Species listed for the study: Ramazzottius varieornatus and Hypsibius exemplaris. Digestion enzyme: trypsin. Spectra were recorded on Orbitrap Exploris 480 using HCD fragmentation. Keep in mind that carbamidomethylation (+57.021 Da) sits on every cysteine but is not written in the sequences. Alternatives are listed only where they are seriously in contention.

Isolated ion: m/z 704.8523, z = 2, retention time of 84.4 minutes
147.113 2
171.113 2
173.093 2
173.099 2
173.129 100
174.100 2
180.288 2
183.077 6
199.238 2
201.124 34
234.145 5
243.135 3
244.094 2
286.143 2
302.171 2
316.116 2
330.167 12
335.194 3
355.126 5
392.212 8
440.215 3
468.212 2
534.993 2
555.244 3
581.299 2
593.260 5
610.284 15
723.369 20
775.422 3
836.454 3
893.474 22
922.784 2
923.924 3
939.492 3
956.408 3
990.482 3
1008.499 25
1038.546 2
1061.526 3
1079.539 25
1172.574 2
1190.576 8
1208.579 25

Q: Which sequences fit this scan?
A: SIEADGLLW(diox)GTSK
How sure: 0.90
Alternatives: none

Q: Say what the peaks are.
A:
ion	m/z
a(2)	173.129
b(2)	201.124
y(11)	1208.579
y(9)	1008.499
y(10)	1079.539
y(8)	893.474
y(6)	723.369
y(5)	610.284
b(3)	330.167
y(11)-H2O	1190.576
y(4)	392.212
y(5)-NH3	593.260
y(2)	234.145
y(9)-H2O	990.482
y(3)	335.194
y(7)	836.454
b(6)-H2O	555.244
internal IE	243.135
y(10)-H2O	1061.526
internal ADG	244.094
internal DGL	286.143
a(3)	302.171
internal EAD	316.116
internal GL	171.113
y(1)	147.113

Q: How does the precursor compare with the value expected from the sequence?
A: Calculated m/z: 704.8514; error: +1.3 ppm.